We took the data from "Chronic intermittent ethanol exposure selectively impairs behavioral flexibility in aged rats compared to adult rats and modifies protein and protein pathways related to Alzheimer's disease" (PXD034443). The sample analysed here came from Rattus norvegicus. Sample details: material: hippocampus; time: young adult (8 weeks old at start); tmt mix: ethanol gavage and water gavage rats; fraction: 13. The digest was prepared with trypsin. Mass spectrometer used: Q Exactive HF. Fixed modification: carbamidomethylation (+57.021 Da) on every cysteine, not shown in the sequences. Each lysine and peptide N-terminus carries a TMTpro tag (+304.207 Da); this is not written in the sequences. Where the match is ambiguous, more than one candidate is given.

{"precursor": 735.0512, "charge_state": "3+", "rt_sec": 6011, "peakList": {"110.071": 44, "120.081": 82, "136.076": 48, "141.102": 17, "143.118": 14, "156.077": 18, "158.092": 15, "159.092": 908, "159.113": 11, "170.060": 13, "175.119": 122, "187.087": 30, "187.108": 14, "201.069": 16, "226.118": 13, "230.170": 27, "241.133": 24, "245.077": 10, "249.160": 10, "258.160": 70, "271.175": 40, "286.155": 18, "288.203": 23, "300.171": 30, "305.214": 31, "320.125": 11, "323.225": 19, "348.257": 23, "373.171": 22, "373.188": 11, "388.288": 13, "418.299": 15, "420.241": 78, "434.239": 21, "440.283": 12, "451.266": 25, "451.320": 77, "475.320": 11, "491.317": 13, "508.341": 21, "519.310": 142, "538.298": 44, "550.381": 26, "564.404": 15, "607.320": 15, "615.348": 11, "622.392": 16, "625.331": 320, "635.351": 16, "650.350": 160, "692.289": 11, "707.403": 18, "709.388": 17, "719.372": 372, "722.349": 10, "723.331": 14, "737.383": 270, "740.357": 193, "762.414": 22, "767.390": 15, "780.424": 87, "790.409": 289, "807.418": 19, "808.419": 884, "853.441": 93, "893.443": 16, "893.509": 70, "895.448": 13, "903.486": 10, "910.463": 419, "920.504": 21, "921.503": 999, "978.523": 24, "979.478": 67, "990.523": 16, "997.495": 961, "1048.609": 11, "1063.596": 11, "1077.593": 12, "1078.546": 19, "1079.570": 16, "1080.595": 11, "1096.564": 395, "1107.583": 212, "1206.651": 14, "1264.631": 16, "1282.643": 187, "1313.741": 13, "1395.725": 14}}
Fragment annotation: 175.119 y1 +R; 288.203 y2 +L; 451.266 y3 +Y; 538.298 y4 +S; 625.331 y5 +S; 740.357 y6 +D; 853.441 y7 +L; 910.463 y8 +G; 997.495 y9 +S; 1096.564 y10 +V; 1282.643 y11 +W; 1395.725 y12 +L; 420.241 b1 +D; 519.310 b2 +V; 650.350 b3 +M; 737.383 b4 +S; 808.419 b5 +A; 921.503 b6 +L; 1107.583 b7 +W; 1206.651 b8 +V; 158.092 y1-NH3; 271.175 y2-NH3; 434.239 y3-NH3; 607.320 y5-H2O; 722.349 y6-H2O; 723.331 y6-NH3; 893.443 y8-NH3; 979.478 y9-H2O; 1078.546 y10-H2O; 1264.631 y11-H2O; 719.372 b4-H2O; 790.409 b5-H2O; 903.486 b6-H2O; 491.317 a2; 709.388 a4; 780.424 a5; 893.509 a6; 159.113 internal VS-CO; 187.108 internal VS; 258.160 internal WV-CO; 286.155 internal WV; 300.171 internal LW; 373.171 internal SGLD; 373.188 internal WVS; 136.076 imm(Y); 159.092 imm(W); 305.214 intact tag
Matches:
1. DVMSALWVSGLDSSYLR (prob. 99%)
Modified residues: only the fixed ones
Calculated mass: 2202.1315 Da
Precursor mass error: +0.1 ppm
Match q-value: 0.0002
Source protein: Gigaxonin (Gan, A6IZH1)
Protein positions: 222-238
Protein's organism: Rattus norvegicus
Observed mass: 2202.132 Da
Residues whose order the peaks leave open: none